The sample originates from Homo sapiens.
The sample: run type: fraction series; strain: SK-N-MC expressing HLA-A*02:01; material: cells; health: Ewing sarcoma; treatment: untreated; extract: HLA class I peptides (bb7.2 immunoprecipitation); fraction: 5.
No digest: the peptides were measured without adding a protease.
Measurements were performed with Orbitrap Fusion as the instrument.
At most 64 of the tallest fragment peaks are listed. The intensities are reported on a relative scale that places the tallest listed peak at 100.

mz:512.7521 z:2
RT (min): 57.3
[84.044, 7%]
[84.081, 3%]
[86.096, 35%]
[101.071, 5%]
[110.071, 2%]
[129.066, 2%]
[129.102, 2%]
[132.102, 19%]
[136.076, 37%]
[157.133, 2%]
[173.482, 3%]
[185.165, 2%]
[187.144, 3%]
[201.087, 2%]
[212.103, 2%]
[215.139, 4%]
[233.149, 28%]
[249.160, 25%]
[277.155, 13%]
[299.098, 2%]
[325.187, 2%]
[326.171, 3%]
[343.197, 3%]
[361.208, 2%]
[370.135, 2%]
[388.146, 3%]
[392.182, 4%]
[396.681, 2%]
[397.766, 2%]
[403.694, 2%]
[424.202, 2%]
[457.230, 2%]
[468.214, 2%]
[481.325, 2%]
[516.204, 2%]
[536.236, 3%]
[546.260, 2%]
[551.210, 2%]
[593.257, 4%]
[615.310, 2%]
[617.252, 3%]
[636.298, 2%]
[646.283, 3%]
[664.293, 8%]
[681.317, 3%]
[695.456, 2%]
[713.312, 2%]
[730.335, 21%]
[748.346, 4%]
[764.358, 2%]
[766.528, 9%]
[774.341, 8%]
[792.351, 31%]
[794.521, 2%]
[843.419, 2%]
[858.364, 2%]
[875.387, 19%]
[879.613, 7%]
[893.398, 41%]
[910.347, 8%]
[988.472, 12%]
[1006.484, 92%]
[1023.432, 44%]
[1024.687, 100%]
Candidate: YLDGSGAQTL (0.99)
Chemical formula: C44H69N11O17 | Monoisotopic mass: 1023.4873 Da | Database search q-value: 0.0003 | Precursor neutral mass: 1023.490 Da | Residues the ladder does not order: Y1-L2, G4-S5
Ion assignments: Imm-Q-17 at 84.044 | Imm-L/I at 86.096 | Imm-Q at 101.071 | int. GA at 129.066 | y1 at 132.102 | Imm-Y at 136.076 | y2-18 at 215.139 | y2 at 233.149 | a2 at 249.160 | b2 at 277.155 | y3-18 at 343.197 | y3 at 361.208 | b3 at 392.182 | b5 at 536.236 | b6 at 593.257 | y7-18 at 615.310 | a7 at 636.298 | b7-18 at 646.283 | b7 at 664.293 | y8-18 at 730.335 | y8 at 748.346 | a8 at 764.358 | b8-18 at 774.341 | b8 at 792.351 | y9-18 at 843.419 | b9-18 at 875.387 | b9 at 893.398